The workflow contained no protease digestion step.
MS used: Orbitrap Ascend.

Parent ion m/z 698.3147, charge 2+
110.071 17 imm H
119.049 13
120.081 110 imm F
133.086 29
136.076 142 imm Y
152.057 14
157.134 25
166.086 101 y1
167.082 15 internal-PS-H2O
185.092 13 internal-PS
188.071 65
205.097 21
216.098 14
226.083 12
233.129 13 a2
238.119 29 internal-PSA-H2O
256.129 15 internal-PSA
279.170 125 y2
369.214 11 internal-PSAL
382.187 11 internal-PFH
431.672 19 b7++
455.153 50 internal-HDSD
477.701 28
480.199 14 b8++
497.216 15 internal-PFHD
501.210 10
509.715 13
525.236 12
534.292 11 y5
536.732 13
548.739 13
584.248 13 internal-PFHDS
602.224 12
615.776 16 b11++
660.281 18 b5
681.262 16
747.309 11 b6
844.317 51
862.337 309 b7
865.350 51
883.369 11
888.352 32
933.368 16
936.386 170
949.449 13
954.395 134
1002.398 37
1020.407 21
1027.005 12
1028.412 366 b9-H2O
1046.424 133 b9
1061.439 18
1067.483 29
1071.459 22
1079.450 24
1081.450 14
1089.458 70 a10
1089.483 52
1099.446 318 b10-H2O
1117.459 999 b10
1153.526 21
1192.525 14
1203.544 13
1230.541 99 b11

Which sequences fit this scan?
YPFHDSDPSALF, secure, 99%

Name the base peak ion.
The ion observed at m/z 1117.459 is b10. It represents the first 10 residues (YPFHDSDPSA), charge 1+.

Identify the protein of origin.
Tribbles homolog 1 (TRIB1, Q96RU8), residues 282 to 293.

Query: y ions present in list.
y1, y2 and y5.